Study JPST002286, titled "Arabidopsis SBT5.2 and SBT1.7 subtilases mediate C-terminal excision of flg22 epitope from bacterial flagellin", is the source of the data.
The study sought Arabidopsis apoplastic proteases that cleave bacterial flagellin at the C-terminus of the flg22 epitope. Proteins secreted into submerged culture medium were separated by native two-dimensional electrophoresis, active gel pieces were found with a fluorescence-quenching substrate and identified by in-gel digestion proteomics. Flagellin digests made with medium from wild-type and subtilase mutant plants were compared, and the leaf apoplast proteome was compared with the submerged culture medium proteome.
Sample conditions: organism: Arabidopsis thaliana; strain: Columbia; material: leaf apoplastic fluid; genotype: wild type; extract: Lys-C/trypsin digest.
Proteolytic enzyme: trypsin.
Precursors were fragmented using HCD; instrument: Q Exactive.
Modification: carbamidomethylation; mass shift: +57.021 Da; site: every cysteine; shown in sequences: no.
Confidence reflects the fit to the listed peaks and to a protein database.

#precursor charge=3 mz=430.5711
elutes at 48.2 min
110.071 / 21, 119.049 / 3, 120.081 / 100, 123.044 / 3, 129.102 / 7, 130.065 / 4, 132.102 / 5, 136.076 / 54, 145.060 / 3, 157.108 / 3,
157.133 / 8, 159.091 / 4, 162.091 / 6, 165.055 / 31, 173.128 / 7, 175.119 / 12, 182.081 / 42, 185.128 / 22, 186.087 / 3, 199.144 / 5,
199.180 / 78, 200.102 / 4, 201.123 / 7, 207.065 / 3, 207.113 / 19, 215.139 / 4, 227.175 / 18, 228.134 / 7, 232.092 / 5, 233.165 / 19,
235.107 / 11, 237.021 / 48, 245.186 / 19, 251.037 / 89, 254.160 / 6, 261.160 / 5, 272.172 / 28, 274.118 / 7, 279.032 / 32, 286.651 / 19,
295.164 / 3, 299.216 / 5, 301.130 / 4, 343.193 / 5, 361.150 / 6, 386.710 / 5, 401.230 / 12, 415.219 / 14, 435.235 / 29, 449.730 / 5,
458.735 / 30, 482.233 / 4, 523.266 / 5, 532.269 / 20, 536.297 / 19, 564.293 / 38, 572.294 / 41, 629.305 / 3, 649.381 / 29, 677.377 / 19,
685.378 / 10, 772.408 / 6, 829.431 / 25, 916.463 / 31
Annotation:
| m/z | ion |
|---|---|
| 175.119 | y1 +R |
| 272.172 | y2 +P |
| 435.235 | y3 +Y |
| 572.294 | y4 +H |
| 286.651 | y4++ |
| 685.378 | y5 +I |
| 343.193 | y5++ |
| 772.408 | y6 +S |
| 386.710 | y6++ |
| 829.431 | y7 +G |
| 415.219 | y7++ |
| 916.463 | y8 +S |
| 458.735 | y8++ |
| 532.269 | y9++ +F |
| 227.175 | b2 +IL |
| 157.108 | y1-H2O |
| 254.160 | y2-H2O |
| 449.730 | y8-H2O++ |
| 523.266 | y9-H2O++ |
| 199.180 | a2 |
| 145.060 | int SG |
| 173.128 | int SI-CO |
| 201.123 | int SI |
| 207.113 | int FS-CO |
| 232.092 | int SGS |
| 233.165 | int LF-CO |
| 235.107 | int FS |
| 261.160 | int LF |
| 301.130 | int HY |
| 110.071 | H immonium |
| 120.081 | F immonium |
| 136.076 | Y immonium |
Rank 1: ILFSGSIHYPR (prob. 0.85); LLFSGSIHYPR (prob. 0.10)
The I/L forms fit the peaks equally well.
Mods: none
Elemental formula: C61H92N16O15
Explained intensity: 56%
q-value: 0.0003
Order not fixed by the main ion series: none